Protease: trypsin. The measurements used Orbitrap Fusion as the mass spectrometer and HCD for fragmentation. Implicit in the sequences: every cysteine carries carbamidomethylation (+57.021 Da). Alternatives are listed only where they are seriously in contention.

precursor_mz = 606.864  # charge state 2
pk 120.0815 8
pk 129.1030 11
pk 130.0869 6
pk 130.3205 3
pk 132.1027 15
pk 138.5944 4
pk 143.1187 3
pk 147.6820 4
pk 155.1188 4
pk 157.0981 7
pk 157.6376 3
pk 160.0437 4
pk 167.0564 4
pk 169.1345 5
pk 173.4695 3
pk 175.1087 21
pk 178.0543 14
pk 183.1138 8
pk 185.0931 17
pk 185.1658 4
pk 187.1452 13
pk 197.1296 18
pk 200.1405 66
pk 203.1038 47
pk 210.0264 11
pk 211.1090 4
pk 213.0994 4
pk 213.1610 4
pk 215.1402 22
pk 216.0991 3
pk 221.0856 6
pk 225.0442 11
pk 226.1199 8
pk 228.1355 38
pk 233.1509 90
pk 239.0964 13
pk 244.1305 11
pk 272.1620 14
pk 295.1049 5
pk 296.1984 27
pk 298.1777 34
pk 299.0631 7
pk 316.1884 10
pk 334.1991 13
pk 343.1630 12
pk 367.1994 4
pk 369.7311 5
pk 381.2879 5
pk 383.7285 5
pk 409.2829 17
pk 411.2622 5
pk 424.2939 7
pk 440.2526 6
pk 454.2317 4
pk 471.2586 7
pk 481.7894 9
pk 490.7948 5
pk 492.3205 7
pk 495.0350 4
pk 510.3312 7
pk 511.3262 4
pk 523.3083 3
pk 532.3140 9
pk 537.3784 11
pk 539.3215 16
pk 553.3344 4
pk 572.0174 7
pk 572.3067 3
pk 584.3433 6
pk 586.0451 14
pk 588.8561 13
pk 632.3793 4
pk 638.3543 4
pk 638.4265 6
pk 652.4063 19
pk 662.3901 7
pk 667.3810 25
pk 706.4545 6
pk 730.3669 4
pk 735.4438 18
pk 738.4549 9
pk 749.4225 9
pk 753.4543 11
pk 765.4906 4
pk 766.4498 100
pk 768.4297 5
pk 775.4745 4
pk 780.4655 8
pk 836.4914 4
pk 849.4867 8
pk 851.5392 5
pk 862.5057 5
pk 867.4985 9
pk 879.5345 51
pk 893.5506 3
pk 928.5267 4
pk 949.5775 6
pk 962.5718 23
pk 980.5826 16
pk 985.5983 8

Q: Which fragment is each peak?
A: [(132.1027, "y1+"), (169.1345, "internal-PV-CO"), (175.1087, "internal-TT-CO"), (185.0931, "internal-TT-H2O"), (185.1658, "internal-VI-CO"), (197.1296, "internal-PV"), (200.1405, "a2+"), (203.1038, "internal-TT"), (211.1090, "b2-NH3+"), (213.1610, "internal-VI"), (215.1402, "y2-H2O+"), (228.1355, "b2+"), (233.1509, "y2+"), (244.1305, "internal-DK"), (296.1984, "internal-PVV"), (316.1884, "y3-H2O+"), (334.1991, "y3+"), (343.1630, "b3+"), (383.7285, "b7++"), (409.2829, "internal-PVVI"), (424.2939, "internal-KPVV"), (440.2526, "internal-DKPV"), (454.2317, "b4-NH3+"), (471.2586, "b4+"), (481.7894, "b9-H2O++"), (490.7948, "b9++"), (510.3312, "internal-PVVIT"), (532.3140, "b10-H2O++"), (667.3810, "b6+"), (738.4549, "a7+"), (749.4225, "b7-NH3+"), (766.4498, "b7+"), (851.5392, "a8+"), (862.5057, "b8-NH3+"), (879.5345, "b8+"), (962.5718, "b9-H2O+"), (980.5826, "b9+"), (985.5983, "y9+")]

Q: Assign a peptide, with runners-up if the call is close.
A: NLDKPVVITTL [0.99]

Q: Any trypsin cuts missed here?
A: None were missed.

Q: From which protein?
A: Uncharacterized protein (kuste3558, Q1Q2S9, Kuenenia stuttgartiensis), residues 131 to 141; number of other genes with the same peptide: 2.

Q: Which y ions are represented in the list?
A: y1, y2, y3 and y9.

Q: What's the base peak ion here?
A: The peak at m/z 766.4498 comes from b7+, that is, the first 7 residues (NLDKPVV), charge 1+.